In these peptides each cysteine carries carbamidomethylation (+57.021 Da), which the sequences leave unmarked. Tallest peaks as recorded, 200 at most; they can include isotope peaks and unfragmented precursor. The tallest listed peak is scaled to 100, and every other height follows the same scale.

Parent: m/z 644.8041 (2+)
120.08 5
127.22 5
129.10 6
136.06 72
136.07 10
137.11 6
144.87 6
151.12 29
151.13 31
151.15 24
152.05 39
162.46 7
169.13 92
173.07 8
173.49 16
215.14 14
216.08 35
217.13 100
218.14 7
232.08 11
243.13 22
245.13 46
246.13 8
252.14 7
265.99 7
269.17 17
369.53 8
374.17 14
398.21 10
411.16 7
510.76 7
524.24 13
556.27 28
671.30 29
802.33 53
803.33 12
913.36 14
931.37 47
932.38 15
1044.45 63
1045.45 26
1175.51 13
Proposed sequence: LMIEMDGTENK[Label:13C(6)15N(2)]
Est. probability: 0.99
PTMs: a heavy SILAC label on K11; Elemental formula: C46[13C]6H89N11[15N]2O20S2; Precursor mass error: +0.5 ppm; Backbone bonds with an ion: 8 of 10; Taxon: Homo sapiens
Fragment matches:
  137.11 y1-H2O
  215.14 int. IE-CO
  217.13 a2
  218.14 a2 13C
  243.13 int. IE
  245.13 b2
  246.13 b2 13C
  252.14 y2-NH3
  269.17 y2
  374.17 int. MIE
  398.21 y3
  556.27 y5
  671.30 y6
  802.33 y7
  803.33 y7 13C
  913.36 y8-H2O
  931.37 y8
  932.38 y8 13C
  1044.45 y9
  1045.45 y9 13C
  1175.51 y10

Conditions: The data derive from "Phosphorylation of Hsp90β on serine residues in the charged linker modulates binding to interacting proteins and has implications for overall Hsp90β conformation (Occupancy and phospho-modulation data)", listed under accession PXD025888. The analysed material came from Homo sapiens. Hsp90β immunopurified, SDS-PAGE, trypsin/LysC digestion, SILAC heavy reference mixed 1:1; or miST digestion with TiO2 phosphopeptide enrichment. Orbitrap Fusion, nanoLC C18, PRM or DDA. Spectra from Orbitrap Fusion.